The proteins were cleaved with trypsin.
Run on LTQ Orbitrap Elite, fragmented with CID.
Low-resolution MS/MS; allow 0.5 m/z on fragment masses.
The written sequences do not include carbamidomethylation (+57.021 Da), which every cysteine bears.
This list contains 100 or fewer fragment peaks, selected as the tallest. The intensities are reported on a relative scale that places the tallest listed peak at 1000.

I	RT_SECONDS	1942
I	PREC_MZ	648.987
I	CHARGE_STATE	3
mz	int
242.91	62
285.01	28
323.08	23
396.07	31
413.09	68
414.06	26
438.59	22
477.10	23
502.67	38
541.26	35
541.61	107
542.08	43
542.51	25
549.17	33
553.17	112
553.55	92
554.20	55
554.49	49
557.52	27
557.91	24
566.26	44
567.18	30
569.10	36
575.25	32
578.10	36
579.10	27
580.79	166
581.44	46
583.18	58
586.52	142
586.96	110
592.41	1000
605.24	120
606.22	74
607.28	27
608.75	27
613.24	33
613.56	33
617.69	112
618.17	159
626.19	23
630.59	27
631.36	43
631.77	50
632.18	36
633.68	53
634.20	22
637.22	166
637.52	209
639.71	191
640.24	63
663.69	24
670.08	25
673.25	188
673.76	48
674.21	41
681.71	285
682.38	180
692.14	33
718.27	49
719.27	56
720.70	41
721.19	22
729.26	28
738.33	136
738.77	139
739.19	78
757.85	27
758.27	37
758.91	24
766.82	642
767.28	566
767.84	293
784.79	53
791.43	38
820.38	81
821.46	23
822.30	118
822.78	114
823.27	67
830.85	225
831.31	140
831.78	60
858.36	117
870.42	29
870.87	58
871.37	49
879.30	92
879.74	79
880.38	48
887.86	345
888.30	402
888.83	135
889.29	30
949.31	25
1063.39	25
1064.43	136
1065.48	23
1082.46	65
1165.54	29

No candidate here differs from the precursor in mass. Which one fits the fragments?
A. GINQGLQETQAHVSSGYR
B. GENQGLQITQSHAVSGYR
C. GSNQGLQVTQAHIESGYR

Best fit: A
Totals of matched b and y ions: 14 for A, 9 for B and 4 for C.

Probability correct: 0.99
Annotated peaks: 592.41 y16+++, 766.82 y14++, 888.30 y16++, 681.71 y12++, 830.85 y15++, 639.71 b12++, 618.17 y11++, 738.77 y13++, 858.36 y8-H2O, 553.17 y10++, 413.09 b4, 583.18 b6, 414.06 b4 iso1